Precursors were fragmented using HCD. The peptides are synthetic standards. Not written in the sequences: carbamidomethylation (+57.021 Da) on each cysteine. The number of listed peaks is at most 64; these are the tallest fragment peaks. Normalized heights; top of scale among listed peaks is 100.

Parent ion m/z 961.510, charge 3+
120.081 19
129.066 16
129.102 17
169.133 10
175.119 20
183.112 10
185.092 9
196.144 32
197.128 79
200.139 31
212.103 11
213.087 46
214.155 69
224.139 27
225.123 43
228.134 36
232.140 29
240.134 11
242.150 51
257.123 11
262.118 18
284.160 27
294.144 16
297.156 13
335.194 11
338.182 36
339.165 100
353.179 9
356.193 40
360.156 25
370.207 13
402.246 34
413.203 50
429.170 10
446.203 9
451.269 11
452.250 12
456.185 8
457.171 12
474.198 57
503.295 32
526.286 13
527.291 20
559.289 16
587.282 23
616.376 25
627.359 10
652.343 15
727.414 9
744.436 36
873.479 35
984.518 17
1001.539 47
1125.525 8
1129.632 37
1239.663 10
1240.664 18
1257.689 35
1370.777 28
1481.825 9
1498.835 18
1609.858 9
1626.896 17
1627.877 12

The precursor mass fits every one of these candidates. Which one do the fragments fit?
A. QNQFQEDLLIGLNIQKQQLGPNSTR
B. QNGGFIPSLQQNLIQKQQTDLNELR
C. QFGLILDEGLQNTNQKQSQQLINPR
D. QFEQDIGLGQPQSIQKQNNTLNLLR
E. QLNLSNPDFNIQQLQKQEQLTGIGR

Option E: QLNLSNPDFNIQQLQKQEQLTGIGR. In terms of matched b and y ions, the counts are 1 for A, 1 for B, 1 for C, 2 for D and 15 for E.

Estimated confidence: firm, 99%
Identified fragments:
m/z 339.165: b3-NH3
m/z 214.155: a2
m/z 474.198: internal-NPDF
m/z 242.150: b2
m/z 1001.539: y9
m/z 213.087: internal-PD
m/z 225.123: b2-NH3
m/z 356.193: b3
m/z 1129.632: y10
m/z 744.436: y7
m/z 338.182: b3-H2O
m/z 228.134: internal-LN
m/z 873.479: y8
m/z 1257.689: y11
m/z 402.246: y4
m/z 503.295: y5
m/z 200.139: internal-LN-CO
m/z 232.140: y2
m/z 1370.777: y12
m/z 224.139: b2-H2O
m/z 616.376: y6
m/z 360.156: internal-PDF
m/z 587.282: internal-PDFNI
m/z 175.119: y1
m/z 120.081: immonium F
m/z 1498.835: y13
m/z 1240.664: y11-NH3
m/z 262.118: internal-FN
m/z 984.518: y9-NH3
m/z 1626.896: y14
m/z 652.343: b6-H2O
m/z 370.207: internal-IQQ
m/z 452.250: b4-NH3
m/z 257.123: internal-QQ
m/z 212.103: internal-NP
m/z 451.269: b4-H2O
m/z 1609.858: y14-NH3
m/z 185.092: internal-PD-CO
m/z 727.414: y7-NH3
m/z 1125.525: b10-H2O